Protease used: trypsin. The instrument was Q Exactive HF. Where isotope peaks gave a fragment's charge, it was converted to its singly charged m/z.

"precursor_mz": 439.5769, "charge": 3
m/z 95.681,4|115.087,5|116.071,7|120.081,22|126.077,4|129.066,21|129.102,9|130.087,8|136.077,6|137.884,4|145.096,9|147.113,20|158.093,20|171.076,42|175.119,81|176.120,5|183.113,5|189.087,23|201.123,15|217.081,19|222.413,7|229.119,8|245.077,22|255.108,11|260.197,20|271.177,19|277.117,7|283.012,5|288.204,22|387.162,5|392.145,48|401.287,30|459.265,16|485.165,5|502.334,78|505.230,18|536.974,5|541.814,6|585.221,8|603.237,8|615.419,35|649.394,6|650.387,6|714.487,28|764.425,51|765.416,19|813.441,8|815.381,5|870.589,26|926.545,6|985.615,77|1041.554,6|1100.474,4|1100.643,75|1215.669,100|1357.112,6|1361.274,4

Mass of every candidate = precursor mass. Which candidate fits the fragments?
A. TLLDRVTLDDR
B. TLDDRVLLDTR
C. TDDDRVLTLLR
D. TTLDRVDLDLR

C, sequence TDDDRVLTLLR.

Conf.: secure
Fragment annotation: y1+ = 175.12; y2+ = 288.20; y3+ = 401.29; y4+ = 502.33; y5+ = 615.42; y6+ = 714.49; y7+ = 870.59; y8+ = 985.62; y9+ = 1100.64; y10+ = 1215.67; b2+ = 217.08; b5+ = 603.24; y1-NH3+ = 158.09; y2-NH3+ = 271.18; y9-H2O++ = 541.81; b5-H2O+ = 585.22; a2+ = 189.09; internal-DDR = 387.16; y1+ iso1 = 176.12